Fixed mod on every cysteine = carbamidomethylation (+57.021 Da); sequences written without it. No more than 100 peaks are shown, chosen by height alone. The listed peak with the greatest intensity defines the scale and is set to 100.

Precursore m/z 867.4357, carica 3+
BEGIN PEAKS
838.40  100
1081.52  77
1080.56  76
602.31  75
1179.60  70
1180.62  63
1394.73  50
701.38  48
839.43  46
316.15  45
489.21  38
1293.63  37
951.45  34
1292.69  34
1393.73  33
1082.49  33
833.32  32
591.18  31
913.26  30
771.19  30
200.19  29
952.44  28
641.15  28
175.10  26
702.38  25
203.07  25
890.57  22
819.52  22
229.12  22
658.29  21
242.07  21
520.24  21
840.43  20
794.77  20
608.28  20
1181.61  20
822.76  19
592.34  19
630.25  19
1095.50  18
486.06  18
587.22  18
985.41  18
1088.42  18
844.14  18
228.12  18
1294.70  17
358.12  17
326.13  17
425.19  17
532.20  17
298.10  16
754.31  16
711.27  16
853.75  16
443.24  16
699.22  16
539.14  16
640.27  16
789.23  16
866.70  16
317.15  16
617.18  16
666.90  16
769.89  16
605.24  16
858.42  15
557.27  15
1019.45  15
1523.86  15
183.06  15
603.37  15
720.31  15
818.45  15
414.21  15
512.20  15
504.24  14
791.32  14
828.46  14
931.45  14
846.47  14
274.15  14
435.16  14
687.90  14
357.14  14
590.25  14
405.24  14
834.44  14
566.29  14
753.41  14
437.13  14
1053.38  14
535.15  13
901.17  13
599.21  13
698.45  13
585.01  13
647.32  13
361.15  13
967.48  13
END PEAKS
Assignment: SDIFSTAENNQTLVEIHVIQGER
Match probability: 99%
Alternative assignments: none close
PTMs: none | Molecular formula: C111H178N32O40 | Theoretical neutral mass: 2599.2878 Da | Precursor mass error: -1.0 ppm | Intensity explained: 39% | Bond coverage: 14 of 22 | Source protein: Chaperone protein DnaK (dnaK, Q10XJ2) | Protein's organism: Trichodesmium erythraeum | Observed mass: 2599.285 Da
Peak annotations: 175.10: y1, 203.07: b2, 298.10: b3-H2O, 316.15: b3, 361.15: y3, 435.16: a4, 489.21: y4, 532.20: b5-H2O, 590.25: y10 2+, 602.31: y5, 603.37: y5 iso1, 647.32: y11 2+, 701.38: y6, 702.38: y6 iso1, 711.27: b13 2+, 818.45: y14 2+, 833.32: b8-H2O, 834.44: b8-H2O iso1, 838.40: y7, 839.43: y7 iso1, 951.45: y8, 1080.56: y9, 1179.60: y10, 1180.62: y10 iso1, 1292.69: y11, 1393.73: y12

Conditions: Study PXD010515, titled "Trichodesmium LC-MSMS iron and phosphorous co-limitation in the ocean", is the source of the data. The sample was obtained from Trichodesmium erythraeum IMS101. Sample conditions: strain: IMS101. Protease for the digest: trypsin. Mass spectrometer used: Orbitrap Fusion. Fragment masses are of low resolution, good to about 0.5 m/z.